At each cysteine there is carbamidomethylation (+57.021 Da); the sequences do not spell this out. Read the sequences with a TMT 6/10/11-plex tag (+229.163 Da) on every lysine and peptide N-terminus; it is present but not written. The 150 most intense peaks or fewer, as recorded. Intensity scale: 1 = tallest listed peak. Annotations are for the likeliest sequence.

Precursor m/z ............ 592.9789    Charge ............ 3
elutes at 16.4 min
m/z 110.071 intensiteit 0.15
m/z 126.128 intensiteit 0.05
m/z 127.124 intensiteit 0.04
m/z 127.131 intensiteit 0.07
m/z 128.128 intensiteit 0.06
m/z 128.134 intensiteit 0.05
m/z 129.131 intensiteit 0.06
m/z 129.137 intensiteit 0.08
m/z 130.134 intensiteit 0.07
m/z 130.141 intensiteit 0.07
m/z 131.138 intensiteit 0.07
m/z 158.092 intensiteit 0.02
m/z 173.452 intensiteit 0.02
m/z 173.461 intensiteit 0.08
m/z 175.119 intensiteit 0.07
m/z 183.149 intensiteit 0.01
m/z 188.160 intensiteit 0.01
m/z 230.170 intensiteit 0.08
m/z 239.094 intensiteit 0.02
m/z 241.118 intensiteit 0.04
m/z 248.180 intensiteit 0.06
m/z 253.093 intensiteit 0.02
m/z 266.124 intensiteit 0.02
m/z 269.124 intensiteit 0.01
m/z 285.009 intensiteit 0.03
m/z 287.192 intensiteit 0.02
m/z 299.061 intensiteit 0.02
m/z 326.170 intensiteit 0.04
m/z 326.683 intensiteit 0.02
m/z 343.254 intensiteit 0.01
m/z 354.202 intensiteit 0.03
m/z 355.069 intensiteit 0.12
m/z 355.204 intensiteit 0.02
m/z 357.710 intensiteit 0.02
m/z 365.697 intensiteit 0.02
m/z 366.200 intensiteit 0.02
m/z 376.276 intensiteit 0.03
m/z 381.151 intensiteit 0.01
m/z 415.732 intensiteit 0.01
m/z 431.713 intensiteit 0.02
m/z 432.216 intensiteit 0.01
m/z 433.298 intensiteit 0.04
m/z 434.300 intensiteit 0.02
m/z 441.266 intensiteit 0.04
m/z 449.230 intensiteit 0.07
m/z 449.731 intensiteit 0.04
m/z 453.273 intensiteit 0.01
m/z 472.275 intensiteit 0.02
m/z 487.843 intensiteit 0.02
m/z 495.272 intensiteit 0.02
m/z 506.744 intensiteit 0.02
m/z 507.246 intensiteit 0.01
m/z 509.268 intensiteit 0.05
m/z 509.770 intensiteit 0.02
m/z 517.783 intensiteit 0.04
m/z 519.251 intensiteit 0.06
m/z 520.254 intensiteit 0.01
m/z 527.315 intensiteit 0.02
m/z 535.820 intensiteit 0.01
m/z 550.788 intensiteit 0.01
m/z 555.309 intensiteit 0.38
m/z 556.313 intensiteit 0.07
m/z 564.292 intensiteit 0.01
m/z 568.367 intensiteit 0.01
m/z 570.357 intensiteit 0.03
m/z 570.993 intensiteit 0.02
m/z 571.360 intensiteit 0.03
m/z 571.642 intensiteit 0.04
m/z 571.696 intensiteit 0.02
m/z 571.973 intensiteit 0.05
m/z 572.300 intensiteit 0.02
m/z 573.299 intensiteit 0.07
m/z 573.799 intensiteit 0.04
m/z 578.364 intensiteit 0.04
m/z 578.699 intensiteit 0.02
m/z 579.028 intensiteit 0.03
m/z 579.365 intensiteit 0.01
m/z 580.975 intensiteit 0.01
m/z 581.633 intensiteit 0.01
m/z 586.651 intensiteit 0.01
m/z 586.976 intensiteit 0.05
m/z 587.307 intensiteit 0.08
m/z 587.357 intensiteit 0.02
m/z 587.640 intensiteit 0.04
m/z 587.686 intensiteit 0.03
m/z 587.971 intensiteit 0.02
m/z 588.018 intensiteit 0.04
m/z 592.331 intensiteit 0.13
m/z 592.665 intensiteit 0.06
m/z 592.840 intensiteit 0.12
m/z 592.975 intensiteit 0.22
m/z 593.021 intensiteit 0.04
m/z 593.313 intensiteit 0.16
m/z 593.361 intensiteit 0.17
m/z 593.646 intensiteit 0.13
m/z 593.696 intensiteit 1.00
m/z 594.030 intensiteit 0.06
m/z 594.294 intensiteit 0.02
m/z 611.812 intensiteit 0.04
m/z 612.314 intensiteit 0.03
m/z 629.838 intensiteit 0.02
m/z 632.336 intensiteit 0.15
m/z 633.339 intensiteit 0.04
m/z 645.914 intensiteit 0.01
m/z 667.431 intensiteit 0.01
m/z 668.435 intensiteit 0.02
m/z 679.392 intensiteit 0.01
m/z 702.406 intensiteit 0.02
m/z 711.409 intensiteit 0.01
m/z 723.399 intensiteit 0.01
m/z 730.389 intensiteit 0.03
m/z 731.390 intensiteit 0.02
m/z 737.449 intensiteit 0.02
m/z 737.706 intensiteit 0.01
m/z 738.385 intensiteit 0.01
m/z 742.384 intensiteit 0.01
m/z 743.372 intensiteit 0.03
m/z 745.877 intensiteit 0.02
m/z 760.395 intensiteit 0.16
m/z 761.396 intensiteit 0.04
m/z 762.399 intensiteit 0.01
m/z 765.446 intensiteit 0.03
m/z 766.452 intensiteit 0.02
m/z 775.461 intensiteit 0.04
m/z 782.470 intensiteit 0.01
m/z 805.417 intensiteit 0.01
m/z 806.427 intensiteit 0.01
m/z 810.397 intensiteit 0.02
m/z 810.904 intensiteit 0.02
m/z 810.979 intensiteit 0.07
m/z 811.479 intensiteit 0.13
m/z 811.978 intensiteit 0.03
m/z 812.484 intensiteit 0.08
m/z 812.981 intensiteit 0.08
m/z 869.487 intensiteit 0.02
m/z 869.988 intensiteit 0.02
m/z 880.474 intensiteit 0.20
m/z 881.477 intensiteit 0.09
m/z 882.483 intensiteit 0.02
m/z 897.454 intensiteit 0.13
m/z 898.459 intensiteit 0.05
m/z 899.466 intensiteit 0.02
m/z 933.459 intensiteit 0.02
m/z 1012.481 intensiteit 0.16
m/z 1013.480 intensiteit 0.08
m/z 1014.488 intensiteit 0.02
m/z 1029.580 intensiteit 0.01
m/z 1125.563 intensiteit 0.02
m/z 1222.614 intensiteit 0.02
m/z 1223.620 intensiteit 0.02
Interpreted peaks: y1 (175.12) | y4 (519.25) | y5 (632.34) | y6 (760.40) | y7 (897.45) | y7 2+ (449.23) | y8 (1012.48) | y8 2+ (506.74) | y9 (1125.56) | y10 (1222.61) | y10 2+ (611.81) | y13 2+ (745.88) | b1 (287.19) | b3 (441.27) | b4 (555.31) | b6 (765.45) | b7 (880.47) | b8 2+ (509.27) | b9 2+ (573.30) | b10 2+ (629.84) | y1-NH3 (158.09) | y6-H2O (742.38) | y6-NH3 (743.37) | b9-H2O 2+ (564.29) | a4 (527.32) | a6 (737.45) | precursor-H2O 3+ (586.98) | precursor-NH3 3+ (587.31) | precursor 3+ (592.98) | int(DH) (253.09) | int(HQ) (266.12) | int(PGN) (269.12) | int(PLD) (326.17) | int(DHQ) (381.15) | H immonium (110.07) | tag ion (230.17) | tag reporter (126.13) | tag reporter (127.12) | tag reporter (127.13) | tag reporter (128.13) | tag reporter (128.13) | tag reporter (129.13) | tag reporter (129.14) | tag reporter (130.13) | tag reporter (130.14) | tag reporter (131.14) | y7 2+ iso1 (449.73) | y8 2+ iso1 (507.25) | b8 2+ iso1 (509.77) | y4 iso1 (520.25) | b4 iso1 (556.31) | b9 2+ iso1 (573.80) | precursor-NH3 3+ iso1 (587.64) | precursor-NH3 3+ iso2 (587.97) | precursor 3+ iso1 (593.31) | precursor 3+ iso2 (593.65) | y10 2+ iso1 (612.31) | y5 iso1 (633.34) | y6 iso1 (761.40) | y6 iso2 (762.40) | b6 iso1 (766.45) | b7 iso1 (881.48) | b7 iso2 (882.48) | y7 iso1 (898.46) | y7 iso2 (899.47) | y8 iso1 (1013.48) | y8 iso2 (1014.49) | y10 iso1 (1223.62)
Assignment: GPGNPLDHQITNER
Match probability: 0.99
Formula: C72[13C]4H122N23[15N]O25; Error: +1.8 ppm; Matched intensity: 53%; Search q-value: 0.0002; Residues the ladder does not order: P2-G3, T11-E13

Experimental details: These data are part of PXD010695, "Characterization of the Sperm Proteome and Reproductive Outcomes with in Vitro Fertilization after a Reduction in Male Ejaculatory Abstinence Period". Sample from Homo sapiens. Recorded for this sample: material: sperm from semen; clinical group: normal. The sample was digested using trypsin. Fragment spectra were generated by HCD and measured on Orbitrap Fusion.